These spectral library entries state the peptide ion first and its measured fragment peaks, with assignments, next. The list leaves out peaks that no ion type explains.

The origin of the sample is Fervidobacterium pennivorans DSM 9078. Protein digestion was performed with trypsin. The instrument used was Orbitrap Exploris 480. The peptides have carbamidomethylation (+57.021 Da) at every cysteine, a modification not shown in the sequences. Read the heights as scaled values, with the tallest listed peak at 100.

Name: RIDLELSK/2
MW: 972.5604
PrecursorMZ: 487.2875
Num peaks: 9
129.102 100 y1-H2O
130.086 25 y1-NH3
147.112 35 y1
234.145 21 y2
385.220 12 b3
498.302 10 b4
627.343 51 b5
740.428 22 b6
827.463 11 b7
Probability correct: 98%

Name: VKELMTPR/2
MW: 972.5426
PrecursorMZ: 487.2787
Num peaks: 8
175.119 28 y1
228.171 7 b2
255.144 19 y2-NH3
272.172 100 y2
437.743 12 y7++
504.258 7 y4
617.340 13 y5
746.385 43 y6
Probability correct: 99%